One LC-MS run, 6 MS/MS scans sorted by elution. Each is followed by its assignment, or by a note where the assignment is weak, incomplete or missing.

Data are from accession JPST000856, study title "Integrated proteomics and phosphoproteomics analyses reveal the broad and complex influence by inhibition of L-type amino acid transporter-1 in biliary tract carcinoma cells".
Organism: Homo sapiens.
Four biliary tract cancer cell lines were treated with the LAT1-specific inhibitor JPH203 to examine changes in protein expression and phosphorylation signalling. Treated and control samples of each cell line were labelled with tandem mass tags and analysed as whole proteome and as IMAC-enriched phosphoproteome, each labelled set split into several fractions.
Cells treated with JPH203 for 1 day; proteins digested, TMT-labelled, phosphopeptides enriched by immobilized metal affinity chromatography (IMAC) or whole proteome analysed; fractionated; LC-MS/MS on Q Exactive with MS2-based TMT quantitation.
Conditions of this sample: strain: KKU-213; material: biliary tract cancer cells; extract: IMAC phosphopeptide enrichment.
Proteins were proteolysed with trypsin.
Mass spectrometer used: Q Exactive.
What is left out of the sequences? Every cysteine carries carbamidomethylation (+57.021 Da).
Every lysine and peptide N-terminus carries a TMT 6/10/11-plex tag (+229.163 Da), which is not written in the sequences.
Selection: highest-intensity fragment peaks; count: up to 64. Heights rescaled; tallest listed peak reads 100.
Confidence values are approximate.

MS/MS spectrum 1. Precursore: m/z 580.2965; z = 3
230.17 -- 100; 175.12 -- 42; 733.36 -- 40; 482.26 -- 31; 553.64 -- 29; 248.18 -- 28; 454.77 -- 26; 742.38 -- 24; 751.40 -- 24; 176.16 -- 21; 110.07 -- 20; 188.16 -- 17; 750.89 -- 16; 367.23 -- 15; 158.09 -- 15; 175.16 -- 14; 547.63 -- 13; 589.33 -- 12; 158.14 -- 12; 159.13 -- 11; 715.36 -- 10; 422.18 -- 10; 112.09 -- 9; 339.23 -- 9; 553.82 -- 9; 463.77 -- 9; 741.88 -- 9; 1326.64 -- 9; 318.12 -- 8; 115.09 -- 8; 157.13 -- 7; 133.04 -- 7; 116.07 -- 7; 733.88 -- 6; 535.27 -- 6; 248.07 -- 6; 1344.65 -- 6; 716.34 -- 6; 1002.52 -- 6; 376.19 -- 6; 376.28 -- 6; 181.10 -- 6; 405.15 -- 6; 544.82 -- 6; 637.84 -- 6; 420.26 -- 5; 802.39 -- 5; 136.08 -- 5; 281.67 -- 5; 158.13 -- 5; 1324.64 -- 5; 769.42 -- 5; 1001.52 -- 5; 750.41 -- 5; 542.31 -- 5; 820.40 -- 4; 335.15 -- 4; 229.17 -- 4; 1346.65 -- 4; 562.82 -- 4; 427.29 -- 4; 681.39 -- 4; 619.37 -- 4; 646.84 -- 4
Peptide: HN[+0.9840]KS[+79.9663]PTLSCR
Match confidence: 90%
Calculated monoisotopic mass: 1737.8639 Da; Mass error: +2.2 ppm; Explained intensity: 52%; Neutral mass: 1737.868 Da; Residues whose order the peaks leave open: P5-T6
Marked peaks:
  110.07 Imm-H
  112.09 Imm-R-NH3
  133.04 Imm-C(cam)
  158.09 y1-NH3+
  175.12 y1+
  230.17 intact tag
  318.12 y2-NH3+
  335.15 y2+
  339.23 a1+
  367.23 b1+
  405.15 y3-NH3+
  420.26 b3++
  422.18 y3+
  454.77 b4-H3PO4++
  482.26 b2+
  535.27 y4+
  547.63 prec-H3PO4+++
  553.82 b6-H3PO4++
  637.84 y9-H3PO4++
  715.36 y6-H2O+
  716.34 y6-NH3+
  733.36 y6+
  802.39 y7-H3PO4+

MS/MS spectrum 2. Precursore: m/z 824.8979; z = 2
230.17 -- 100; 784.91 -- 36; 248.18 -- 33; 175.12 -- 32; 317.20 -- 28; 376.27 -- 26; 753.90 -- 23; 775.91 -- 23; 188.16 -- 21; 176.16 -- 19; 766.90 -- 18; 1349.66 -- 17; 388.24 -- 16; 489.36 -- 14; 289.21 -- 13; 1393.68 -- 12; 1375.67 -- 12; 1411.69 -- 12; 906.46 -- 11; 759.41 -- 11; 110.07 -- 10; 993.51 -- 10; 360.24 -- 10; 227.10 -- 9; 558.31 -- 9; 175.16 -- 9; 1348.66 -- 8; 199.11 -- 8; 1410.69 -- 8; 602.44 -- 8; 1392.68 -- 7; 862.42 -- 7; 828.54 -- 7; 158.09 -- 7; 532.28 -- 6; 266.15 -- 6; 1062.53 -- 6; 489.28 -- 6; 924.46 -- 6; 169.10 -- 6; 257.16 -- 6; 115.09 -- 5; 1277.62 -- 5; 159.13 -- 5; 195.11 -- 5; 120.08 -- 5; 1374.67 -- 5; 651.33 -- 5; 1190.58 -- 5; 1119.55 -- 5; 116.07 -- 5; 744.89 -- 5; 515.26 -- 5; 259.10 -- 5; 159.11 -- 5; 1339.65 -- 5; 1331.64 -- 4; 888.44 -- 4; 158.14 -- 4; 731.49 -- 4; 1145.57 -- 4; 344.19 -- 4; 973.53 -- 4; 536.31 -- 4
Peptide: SATS[+79.9663]SFGGLGGGSVR
Match confidence: 95%
Calculated monoisotopic mass: 1647.7821 Da; Mass error: -0.5 ppm; Explained intensity: 41%; Neutral mass: 1647.781 Da; Residues whose order the peaks leave open: S5-F6, G7-L9, G10-V14
Marked peaks:
  120.08 Imm-F
  158.09 y1-NH3+
  175.12 y1+
  230.17 intact tag
  257.16 y2-NH3+
  259.10 int. GGGS
  289.21 a1+
  317.20 b1+
  344.19 y3-NH3+
  360.24 a2+
  388.24 b2+
  489.28 b3+
  515.26 y6-NH3+
  532.28 y6+
  558.31 b4-H3PO4+
  759.41 y9+
  775.91 prec-H3PO4++
  993.51 y11+
  1062.53 y12-H3PO4+
  1277.62 b13-H3PO4+

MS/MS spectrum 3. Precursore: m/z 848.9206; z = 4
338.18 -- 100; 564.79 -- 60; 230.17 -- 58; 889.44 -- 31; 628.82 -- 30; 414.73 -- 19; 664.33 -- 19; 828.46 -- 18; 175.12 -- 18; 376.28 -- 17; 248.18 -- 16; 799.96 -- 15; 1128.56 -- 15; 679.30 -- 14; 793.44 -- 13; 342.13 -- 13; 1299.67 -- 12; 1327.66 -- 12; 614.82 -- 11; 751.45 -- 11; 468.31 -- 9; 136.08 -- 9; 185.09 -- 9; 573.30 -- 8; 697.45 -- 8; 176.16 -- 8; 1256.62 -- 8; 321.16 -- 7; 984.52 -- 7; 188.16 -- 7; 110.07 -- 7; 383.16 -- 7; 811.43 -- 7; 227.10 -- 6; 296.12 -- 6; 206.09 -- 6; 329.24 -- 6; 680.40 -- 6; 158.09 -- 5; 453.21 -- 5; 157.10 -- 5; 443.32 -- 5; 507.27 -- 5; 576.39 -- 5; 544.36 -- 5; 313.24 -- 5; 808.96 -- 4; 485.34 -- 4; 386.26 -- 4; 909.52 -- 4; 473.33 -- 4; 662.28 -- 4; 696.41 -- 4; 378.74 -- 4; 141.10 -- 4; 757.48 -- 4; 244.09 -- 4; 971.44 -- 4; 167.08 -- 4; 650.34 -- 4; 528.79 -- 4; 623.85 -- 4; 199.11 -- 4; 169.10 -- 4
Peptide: VRPMDGQDQAPSES[+79.9663]PELKPLPEDYR
Match confidence: 80%
Close rivals: VRPMDGQDQAPS[+79.9663]ESPELKPLPEDYR (20%)
Positional isomers that this scan does not fully resolve.
Neutral mass: 3391.653 Da
Marked peaks (first sequence):
  136.08 Imm-Y
  141.10 int. AP-CO
  157.10 int. PS-CO
  158.09 y1-NH3+
  167.08 int. PS-H2O
  169.10 int. AP
  175.12 y1+
  185.09 int. PS
  199.11 int. PE-CO
  227.10 int. PE
  230.17 intact tag
  244.09 int. QD
  321.16 y2-NH3+
  329.24 b1+
  338.18 y2+
  342.13 int. PED
  414.73 b5++
  453.21 y3+
  468.31 b2-NH3+
  485.34 b2+
  507.27 b7++
  564.79 b8++
  623.85 y8++
  628.82 b9++
  662.28 y5-NH3+
  664.33 b10++
  679.30 y5+
  680.40 y9++
  696.41 b4-NH3+
  697.45 int. PELK
  793.44 y11++
  811.43 b5-NH3+
  828.46 b5+
  889.44 y7+
  984.52 y15-H3PO4++
  1128.56 b8+
  1256.62 b9+
  1299.67 a10+
  1327.66 b10+

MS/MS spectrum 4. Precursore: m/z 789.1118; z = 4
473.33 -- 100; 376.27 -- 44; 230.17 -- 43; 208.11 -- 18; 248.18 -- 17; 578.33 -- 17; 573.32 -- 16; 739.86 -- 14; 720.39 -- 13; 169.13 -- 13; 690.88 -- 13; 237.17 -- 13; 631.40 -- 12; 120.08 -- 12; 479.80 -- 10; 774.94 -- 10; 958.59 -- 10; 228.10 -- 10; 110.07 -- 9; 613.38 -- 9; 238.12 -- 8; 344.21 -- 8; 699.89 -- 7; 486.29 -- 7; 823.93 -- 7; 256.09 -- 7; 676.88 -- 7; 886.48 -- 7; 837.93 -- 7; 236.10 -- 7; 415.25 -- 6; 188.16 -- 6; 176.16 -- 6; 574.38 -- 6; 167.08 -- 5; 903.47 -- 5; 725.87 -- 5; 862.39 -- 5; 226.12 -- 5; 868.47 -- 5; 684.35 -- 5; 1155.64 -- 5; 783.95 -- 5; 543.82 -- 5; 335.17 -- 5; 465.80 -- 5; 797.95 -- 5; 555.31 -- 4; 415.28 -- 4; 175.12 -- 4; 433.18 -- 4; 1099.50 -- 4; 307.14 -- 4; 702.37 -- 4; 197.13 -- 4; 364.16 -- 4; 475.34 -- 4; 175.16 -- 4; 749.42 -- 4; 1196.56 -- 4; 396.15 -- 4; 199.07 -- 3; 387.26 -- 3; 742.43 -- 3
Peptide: unknown
Neutral mass: 3152.418 Da

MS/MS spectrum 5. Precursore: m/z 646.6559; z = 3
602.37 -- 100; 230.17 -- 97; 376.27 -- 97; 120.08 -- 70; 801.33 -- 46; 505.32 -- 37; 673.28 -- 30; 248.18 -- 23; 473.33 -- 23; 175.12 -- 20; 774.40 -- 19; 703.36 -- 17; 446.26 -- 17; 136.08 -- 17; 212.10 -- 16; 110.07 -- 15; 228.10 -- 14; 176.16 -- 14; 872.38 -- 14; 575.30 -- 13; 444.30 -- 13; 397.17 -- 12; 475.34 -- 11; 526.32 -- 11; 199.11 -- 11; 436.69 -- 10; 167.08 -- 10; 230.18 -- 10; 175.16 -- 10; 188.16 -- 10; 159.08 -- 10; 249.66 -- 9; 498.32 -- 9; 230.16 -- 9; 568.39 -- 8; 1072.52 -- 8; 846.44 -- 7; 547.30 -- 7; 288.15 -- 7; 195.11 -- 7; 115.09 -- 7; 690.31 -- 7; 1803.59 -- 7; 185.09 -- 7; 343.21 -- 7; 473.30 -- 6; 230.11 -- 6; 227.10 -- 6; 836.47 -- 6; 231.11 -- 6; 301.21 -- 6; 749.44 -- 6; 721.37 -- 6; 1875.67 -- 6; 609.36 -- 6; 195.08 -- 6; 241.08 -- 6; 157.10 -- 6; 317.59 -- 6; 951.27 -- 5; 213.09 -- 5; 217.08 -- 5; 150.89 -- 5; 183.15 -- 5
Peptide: S[+79.9663]FEQAASASFPEK with an M+1 precursor
Match confidence: 99%
Calculated monoisotopic mass: 1935.9385 Da; Explained intensity: 61%; Neutral mass: 1936.946 Da (M+1 peak); Residues whose order the peaks leave open: F2-E3, A6-A8
Marked peaks:
  120.08 Imm-F
  159.08 int. AS
  199.11 int. PE-CO
  212.10 int. AAS-H2O
  227.10 int. PE
  230.11 int. AAS
  230.17 intact tag
  376.27 y1+
  397.17 b1+
  446.26 b2-H3PO4+
  505.32 y2+
  575.30 b3-H3PO4+
  602.37 y3+
  673.28 b3+
  703.36 b4-H3PO4+
  749.44 y4+
  774.40 b5-H3PO4+
  801.33 b4+
  836.47 y5+
  872.38 b5+

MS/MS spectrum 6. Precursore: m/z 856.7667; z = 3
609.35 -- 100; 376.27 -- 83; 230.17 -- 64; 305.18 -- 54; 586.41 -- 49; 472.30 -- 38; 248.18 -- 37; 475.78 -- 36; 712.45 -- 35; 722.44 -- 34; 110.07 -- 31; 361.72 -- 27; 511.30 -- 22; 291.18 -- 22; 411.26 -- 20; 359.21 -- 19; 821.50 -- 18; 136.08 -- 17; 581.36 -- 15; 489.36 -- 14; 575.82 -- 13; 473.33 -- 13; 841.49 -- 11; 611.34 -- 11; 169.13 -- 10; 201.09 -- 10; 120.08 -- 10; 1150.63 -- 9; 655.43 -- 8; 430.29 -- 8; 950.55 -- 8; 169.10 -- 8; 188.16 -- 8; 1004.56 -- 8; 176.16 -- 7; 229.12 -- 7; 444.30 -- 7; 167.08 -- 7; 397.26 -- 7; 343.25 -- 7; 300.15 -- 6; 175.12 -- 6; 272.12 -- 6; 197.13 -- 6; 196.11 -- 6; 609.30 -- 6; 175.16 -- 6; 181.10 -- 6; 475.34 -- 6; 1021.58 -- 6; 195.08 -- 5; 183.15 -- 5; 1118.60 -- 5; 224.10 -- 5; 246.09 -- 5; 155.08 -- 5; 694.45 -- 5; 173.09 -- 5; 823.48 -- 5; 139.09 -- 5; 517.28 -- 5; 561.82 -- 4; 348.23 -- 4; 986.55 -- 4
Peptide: ELHIVEAEAMNYEGS[+79.9663]PIK
Match confidence: 99%
Calculated monoisotopic mass: 2567.2748 Da; Mass error: +1.3 ppm; Explained intensity: 78%; Neutral mass: 2567.278 Da; Residues whose order the peaks leave open: M10-S15
Marked peaks:
  110.07 Imm-H
  136.08 Imm-Y
  173.09 int. EA-CO
  201.09 int. EA
  229.12 int. VE
  230.17 intact tag
  246.09 int. MN
  272.12 int. AEA
  300.15 int. VEA
  305.18 b3++
  359.21 b1+
  361.72 b4++
  376.27 y1+
  411.26 b5++
  444.30 a2+
  472.30 b2+
  475.78 b6++
  489.36 y2+
  511.30 b7++
  575.82 b8++
  581.36 a3+
  586.41 y3+
  609.35 b3+
  611.34 b9++
  655.43 y4-H3PO4+
  694.45 a4+
  712.45 y5-H3PO4+
  722.44 b4+
  821.50 b5+
  841.49 y6-H3PO4+
  950.55 b6+
  1004.56 y7-H3PO4+
  1021.58 b7+
  1118.60 y8-H3PO4+
  1150.63 b8+